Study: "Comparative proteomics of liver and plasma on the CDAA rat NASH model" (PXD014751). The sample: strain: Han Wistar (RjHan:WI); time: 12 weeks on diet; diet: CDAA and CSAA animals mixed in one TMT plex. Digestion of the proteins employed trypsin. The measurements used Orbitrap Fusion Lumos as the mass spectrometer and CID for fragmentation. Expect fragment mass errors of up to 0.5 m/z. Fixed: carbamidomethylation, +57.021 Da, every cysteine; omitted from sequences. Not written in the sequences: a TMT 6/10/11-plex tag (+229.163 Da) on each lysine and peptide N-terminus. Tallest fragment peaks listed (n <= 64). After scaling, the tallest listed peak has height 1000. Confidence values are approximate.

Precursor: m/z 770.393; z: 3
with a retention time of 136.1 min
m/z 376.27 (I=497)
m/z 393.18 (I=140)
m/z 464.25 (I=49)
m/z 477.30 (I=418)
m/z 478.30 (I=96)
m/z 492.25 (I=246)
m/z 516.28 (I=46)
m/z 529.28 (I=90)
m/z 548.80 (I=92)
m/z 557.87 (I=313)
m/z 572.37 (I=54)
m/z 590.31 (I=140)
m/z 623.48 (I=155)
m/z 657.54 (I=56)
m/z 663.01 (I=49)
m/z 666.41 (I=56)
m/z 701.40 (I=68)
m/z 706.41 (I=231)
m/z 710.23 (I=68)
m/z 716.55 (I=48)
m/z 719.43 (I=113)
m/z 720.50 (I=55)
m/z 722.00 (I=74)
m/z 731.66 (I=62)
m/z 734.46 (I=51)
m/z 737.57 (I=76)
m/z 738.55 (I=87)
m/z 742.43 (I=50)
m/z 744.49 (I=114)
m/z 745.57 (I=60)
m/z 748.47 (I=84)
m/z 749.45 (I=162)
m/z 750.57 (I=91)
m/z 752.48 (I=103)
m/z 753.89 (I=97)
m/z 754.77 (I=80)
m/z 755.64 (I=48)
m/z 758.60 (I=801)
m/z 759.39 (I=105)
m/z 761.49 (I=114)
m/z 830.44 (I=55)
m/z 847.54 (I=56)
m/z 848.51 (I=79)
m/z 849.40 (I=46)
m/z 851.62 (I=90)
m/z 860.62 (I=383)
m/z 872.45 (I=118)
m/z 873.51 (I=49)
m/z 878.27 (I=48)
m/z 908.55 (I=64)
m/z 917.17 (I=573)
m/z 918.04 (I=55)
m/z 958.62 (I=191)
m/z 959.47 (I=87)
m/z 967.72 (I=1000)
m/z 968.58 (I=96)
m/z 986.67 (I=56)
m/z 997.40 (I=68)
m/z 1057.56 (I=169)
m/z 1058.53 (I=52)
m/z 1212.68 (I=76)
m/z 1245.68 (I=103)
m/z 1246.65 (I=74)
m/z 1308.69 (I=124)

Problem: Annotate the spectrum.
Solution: 967.72 [b16(2+)]; 917.17 [b15(2+)]; 376.27 [y1]; 477.30 [y2]; 860.62 [b14(2+)]; 557.87 [b9(2+)]; 958.62 [b16-H2O(2+)]; 1057.56 [b8]; 623.48 [b10(2+)]; 590.31 [y3]; 872.45 [b6]; 744.49 [b5]; 719.43 [y4]; 1245.68 [b10]; 478.30 [y2 13C]; 548.80 [b9-H2O(2+)]; 529.28 [b8(2+)]; 851.62 [b14-H2O(2+)]; 848.51 [y5]; 1246.65 [b10 13C]; 701.40 [y4-H2O]; 745.57 [b5 13C]; 830.44 [y5-H2O]; 720.50 [y4 13C]; 572.37 [y3-H2O]; 1058.53 [b8 13C]; 873.51 [b6 13C]; 516.28 [b3]; 849.40 [y5 13C]

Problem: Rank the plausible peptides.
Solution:
1. NATDLQNAGMSEEELTK | 99%

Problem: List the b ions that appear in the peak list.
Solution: b3, b5, b6, b8, b9, b10, b14, b15 and b16.

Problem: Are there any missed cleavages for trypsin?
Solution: No missed cleavages.

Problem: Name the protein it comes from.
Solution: Peroxisomal biogenesis factor 19 (rCG_20208, A6JG24), residues 139 to 155; the same sequence is also encoded elsewhere (other genes: 2).